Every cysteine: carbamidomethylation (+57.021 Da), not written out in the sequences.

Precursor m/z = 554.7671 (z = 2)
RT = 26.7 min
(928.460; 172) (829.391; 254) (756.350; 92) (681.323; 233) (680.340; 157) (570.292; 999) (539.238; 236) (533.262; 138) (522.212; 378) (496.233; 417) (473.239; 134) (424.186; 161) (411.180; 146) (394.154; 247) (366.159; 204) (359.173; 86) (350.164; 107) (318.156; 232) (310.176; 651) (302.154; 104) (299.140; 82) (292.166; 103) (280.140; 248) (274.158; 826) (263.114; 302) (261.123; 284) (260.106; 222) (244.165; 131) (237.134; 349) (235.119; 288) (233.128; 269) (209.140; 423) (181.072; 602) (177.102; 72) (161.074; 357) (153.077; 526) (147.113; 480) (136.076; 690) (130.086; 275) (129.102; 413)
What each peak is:
m/z 147.113: y1
m/z 310.176: y2
m/z 473.239: y3
m/z 570.292: y4
m/z 829.391: y6
m/z 928.460: y7
m/z 181.072: b1
m/z 280.140: b2
m/z 411.180: b3
m/z 539.238: b4
m/z 129.102: y1-H2O
m/z 130.086: y1-NH3
m/z 292.166: y2-H2O
m/z 681.323: y5-NH3
m/z 522.212: b4-NH3
m/z 153.077: a1
m/z 233.128: internal PY-CO
m/z 260.106: internal MQ
m/z 261.123: internal PY
m/z 359.173: internal VMQ
m/z 424.186: internal PYY
m/z 136.076: immonium Y
Leading candidate: [Carbamyl]-HVMQPYYK - very high, 99%
Formula: C51H73N13O13S
Monoisotopic mass: 1107.5172 Da
Error: +2.2 ppm
Explained intensity: 63%
Bonds covered: 7 of 7
Protein's organism: Homo sapiens
Measured neutral mass: 1107.520 Da
Order not fixed by the main ion series: none

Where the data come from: The biological material was derived from Homo sapiens. Sample details: clinical group: histologically normal; time: adult; material: monocytes; extract: basic reversed-phase peptide fractionation; method: basic reversed-phase fractionation, LTQ Orbitrap Elite; fraction: 04. Digestion: trypsin. Fragmentation | HCD.